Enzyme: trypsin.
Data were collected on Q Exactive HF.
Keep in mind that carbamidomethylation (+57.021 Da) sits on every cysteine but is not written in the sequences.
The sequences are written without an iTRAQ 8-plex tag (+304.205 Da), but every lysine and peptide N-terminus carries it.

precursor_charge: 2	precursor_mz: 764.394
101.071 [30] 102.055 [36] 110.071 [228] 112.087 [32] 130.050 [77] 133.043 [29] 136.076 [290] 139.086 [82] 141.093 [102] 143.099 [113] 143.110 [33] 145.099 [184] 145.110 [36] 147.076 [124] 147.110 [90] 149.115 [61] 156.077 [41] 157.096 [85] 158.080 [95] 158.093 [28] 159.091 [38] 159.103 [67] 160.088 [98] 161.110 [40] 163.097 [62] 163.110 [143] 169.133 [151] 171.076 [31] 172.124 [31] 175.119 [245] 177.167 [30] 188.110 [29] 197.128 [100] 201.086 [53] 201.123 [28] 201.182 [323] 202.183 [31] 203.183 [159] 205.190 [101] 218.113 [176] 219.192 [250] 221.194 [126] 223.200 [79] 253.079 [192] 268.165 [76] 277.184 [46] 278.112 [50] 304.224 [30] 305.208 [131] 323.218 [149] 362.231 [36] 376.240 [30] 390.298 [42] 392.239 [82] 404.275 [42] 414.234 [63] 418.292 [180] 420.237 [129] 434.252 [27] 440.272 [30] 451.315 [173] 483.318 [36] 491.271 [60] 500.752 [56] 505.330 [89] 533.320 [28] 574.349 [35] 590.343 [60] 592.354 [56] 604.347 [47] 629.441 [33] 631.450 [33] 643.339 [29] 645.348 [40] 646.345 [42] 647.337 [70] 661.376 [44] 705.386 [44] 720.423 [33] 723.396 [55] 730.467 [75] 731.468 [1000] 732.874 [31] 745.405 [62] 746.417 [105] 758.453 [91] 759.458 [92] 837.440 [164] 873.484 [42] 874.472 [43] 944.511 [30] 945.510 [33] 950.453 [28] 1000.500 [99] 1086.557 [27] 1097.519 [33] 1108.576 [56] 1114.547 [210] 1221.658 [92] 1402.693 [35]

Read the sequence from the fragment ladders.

Precursor m/z 764.394 at 2+ works out to 1526.773 Da neutral mass.

The y ions, taken from the C-terminus, build up from water plus a proton (19.018):
y1 147.076: +128.058 = Q
y2 218.113: +71.037 = A
y4 414.234: +196.121 = a gap, perhaps P + V
Whole peptide (MH+) minus the last y ion: 1113.55 = a gap that this step does not resolve

b ions in order from the N-terminus, measured from a proton (1.007):
b1 392.239: +391.232 = S with the terminal +304.21
b2 505.330: +113.091 = L/I
b3 592.354: +87.024 = S
b4 723.396: +131.042 = M
b5 837.440: +114.044 = N
b6 1000.500: +163.060 = Y
b7 1114.547: +114.047 = N

These steps get as far as SLSMNYN(196.121 Da)AQ, leaving the gaps open. L = Leu or Ile.

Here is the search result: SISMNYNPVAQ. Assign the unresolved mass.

PV weighs 196.121, for the gap of 196.121.
The peptide's calculated mass is 1526.771 Da.

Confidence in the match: 99%
Fragment ions: 101.071 (immonium Q); 130.050 (y1-NH3); 136.076 (immonium Y); 147.076 (y1); 201.086 (y2-NH3); 218.113 (y2); 392.239 (b1); 414.234 (y4); 505.330 (b2); 574.349 (b3-H2O); 592.354 (b3); 705.386 (b4-H2O); 723.396 (b4); 837.440 (b5); 1000.500 (b6); 1086.557 (a7); 1097.519 (b7-NH3); 1114.547 (b7)